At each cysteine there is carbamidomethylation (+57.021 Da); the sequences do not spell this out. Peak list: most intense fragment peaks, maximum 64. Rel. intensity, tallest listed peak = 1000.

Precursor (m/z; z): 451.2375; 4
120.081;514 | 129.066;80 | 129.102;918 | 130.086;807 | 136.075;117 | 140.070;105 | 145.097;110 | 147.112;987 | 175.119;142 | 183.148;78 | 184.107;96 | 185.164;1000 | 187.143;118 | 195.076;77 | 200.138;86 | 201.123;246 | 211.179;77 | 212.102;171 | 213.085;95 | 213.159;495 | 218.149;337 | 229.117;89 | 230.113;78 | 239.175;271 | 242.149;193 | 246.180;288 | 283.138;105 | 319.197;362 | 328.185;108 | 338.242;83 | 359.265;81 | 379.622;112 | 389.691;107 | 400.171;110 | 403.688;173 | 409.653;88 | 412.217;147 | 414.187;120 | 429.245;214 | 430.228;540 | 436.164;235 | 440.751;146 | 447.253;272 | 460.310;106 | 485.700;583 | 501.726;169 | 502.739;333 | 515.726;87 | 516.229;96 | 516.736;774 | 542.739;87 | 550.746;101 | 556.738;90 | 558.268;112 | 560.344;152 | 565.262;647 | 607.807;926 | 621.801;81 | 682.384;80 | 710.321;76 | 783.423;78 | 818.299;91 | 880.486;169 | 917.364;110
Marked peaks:
y1-H2O	129.10
y1-NH3	130.09
y1	147.11
a2	185.16
y2-H2O	200.14
y2-NH3	201.12
b2	213.16
y2	218.15
y3	319.20
y4-H2O	429.25
y4-NH3	430.23
y4	447.25
y5	560.34
Proposed peptides:
* VLVDINNPEPLIQTAK with a calcium ion in place of two protons (+37.947 Da); the site is not settled	toss-up
Neutral mass: 1800.921 Da

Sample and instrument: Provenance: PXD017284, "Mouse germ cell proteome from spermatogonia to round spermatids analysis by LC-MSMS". This one is from Mus musculus. Sample details: material: male germ cells; fraction: fraction 3. Protein digestion was performed with trypsin. MS/MS on Q Exactive HF, fragmentation by HCD.